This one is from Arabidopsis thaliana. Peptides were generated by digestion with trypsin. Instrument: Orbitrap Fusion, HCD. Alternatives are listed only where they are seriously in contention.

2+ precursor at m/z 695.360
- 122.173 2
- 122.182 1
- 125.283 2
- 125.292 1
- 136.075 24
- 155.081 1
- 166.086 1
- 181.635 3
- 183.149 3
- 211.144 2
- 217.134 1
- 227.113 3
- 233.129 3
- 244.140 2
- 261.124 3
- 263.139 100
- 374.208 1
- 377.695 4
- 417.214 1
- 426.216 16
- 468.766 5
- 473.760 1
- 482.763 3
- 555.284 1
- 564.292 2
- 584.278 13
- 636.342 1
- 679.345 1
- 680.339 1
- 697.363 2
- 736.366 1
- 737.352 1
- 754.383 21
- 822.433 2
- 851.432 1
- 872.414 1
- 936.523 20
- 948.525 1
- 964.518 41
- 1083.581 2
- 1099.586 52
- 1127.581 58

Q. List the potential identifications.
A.
  SRPAGDLGPLYPF (0.99)

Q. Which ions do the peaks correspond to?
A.
166.086  y1
263.139  y2
636.342  y5
244.140  b2
584.278  b6
697.363  b7
754.383  b8
377.695  b8++
851.432  b9
964.518  b10
482.763  b10++
1127.581  b11
564.292  b11++
227.113  b2-NH3
679.345  b7-H2O
680.339  b7-NH3
736.366  b8-H2O
737.352  b8-NH3
417.214  b9-H2O++
473.760  b10-H2O++
555.284  b11-H2O++
936.523  a10
1099.586  a11
155.081  internal GP
183.149  internal PL-CO
211.144  internal PL
233.129  internal YP-CO
261.124  internal YP
374.208  internal PLY
136.075  imm(Y)

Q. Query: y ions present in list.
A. y1, y2 and y5.